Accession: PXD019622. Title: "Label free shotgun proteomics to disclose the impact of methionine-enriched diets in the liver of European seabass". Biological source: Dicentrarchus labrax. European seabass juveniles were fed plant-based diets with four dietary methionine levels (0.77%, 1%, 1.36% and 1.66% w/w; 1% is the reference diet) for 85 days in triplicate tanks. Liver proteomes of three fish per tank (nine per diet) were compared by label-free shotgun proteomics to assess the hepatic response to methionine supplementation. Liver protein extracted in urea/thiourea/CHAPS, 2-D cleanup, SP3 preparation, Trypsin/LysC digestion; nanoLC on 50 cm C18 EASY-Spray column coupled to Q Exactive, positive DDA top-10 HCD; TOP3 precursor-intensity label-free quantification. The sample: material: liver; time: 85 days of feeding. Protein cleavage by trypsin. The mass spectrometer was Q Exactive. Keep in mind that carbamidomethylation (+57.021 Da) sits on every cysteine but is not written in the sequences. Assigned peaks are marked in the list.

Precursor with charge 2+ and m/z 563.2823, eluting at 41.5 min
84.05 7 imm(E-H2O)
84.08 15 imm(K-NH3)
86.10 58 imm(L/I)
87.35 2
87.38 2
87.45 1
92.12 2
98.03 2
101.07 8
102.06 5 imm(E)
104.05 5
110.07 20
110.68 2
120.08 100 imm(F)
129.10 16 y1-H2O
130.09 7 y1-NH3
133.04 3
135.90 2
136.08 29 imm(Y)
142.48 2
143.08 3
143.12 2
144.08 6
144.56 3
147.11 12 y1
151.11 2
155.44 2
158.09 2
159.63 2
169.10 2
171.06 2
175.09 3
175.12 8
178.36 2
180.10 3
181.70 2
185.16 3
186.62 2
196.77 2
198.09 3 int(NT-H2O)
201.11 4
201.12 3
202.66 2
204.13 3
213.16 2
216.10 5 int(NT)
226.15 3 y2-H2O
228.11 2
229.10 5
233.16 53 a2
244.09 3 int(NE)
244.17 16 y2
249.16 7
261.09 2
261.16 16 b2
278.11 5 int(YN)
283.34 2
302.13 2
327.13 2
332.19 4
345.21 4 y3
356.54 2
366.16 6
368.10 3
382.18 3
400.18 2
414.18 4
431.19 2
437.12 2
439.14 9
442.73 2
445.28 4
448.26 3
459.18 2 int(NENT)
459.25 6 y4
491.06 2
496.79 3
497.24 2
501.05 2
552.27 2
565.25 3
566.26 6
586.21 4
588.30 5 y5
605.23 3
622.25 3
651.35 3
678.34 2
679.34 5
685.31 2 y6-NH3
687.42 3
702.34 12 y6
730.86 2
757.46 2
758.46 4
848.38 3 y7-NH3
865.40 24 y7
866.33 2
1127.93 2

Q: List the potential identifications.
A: FLYNENTPK (prob. 0.99)

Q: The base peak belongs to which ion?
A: m/z 120.08 is identified as imm(F), representing the immonium ion of phenylalanine.

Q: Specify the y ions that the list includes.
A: y1, y2, y3, y4, y5, y6 and y7.

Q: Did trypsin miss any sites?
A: Zero.